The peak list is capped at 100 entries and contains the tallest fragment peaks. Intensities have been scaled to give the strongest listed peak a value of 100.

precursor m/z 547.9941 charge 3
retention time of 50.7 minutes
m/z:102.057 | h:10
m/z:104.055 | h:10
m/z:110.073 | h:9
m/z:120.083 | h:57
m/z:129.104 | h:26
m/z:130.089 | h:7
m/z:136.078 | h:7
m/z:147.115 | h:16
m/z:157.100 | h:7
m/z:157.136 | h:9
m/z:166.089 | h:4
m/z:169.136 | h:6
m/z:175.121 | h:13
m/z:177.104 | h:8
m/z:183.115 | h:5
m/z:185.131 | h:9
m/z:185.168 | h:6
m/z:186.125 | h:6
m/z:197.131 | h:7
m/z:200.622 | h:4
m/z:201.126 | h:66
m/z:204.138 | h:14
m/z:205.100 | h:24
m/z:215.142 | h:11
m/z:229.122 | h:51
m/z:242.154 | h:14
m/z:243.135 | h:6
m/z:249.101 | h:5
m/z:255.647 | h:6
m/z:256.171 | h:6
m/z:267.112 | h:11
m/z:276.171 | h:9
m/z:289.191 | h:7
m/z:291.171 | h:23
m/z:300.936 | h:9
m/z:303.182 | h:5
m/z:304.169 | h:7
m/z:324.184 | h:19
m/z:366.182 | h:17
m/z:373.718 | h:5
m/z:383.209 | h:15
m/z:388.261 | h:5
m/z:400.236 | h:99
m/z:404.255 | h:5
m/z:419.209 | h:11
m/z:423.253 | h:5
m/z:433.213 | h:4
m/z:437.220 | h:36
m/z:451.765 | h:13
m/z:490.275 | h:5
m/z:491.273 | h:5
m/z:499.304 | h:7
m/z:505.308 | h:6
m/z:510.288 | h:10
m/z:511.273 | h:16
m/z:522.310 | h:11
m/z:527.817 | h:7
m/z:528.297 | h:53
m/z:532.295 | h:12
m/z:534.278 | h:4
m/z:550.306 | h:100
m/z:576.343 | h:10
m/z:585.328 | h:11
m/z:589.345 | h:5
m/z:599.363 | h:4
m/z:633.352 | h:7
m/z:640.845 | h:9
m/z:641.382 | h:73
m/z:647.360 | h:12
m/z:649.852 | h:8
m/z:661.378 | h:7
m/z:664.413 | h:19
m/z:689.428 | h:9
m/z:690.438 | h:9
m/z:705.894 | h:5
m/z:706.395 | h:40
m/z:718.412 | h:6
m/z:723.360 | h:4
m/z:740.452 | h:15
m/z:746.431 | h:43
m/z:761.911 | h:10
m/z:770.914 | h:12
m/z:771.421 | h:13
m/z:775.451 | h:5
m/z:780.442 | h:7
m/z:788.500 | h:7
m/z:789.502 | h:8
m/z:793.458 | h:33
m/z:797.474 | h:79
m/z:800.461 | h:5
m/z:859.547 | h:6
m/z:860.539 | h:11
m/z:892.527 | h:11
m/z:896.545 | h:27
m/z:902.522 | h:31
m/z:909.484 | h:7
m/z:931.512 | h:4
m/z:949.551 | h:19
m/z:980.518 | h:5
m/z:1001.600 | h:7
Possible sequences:
1. EHVAIPVVGVIQPGAR, probability 99%
PTMs: none; Calculated mass: 1640.9362 Da; Precursor mass error: +14.7 ppm; Intensity explained: 54%; Neutral mass: 1640.960 Da
Explained peaks:
  102.06 a1
  110.07 imm(H)
  129.10 internal VG-CO
  157.10 internal VG
  157.14 internal AI-CO
  169.14 internal PV-CO
  175.12 y1
  185.13 internal AI
  197.13 internal PV
  200.62 y4 2+
  242.15 internal IQ
  249.10 b2-H2O
  256.17 internal VVG
  267.11 b2
  303.18 y3
  324.18 b6 2+
  366.18 b3
  373.72 b7 2+
  383.21 y4-NH3
  400.24 y4
  419.21 b4-H2O
  423.25 b8 2+
  437.22 b4
  451.77 b9 2+
  511.27 y5-NH3
  522.31 a5
  528.30 y5
  532.30 b5-H2O
  550.31 b5
  641.38 y6
  647.36 b6
  740.45 y7
  746.43 b7
  780.44 y8-NH3
  797.47 y8
  896.55 y9
  902.52 b9
  1001.60 b10
Apparently also in the isolation window: FGVEIYVAAK, charge 2, m/z 548.81; its peaks: y1 147.12, b2 205.10, y3 289.19, b3 304.17, y4 388.26, b4 433.21, y6 664.41, y7 793.46, y8 892.53, y9 949.55

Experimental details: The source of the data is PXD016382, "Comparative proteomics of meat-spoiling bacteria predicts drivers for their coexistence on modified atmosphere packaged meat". The sample: material: bacterial cells; medium: meat simulation medium; time: exponential growth phase. The digesting enzyme was trypsin. Fragmentation by HCD; spectra measured on Q Exactive HF-X.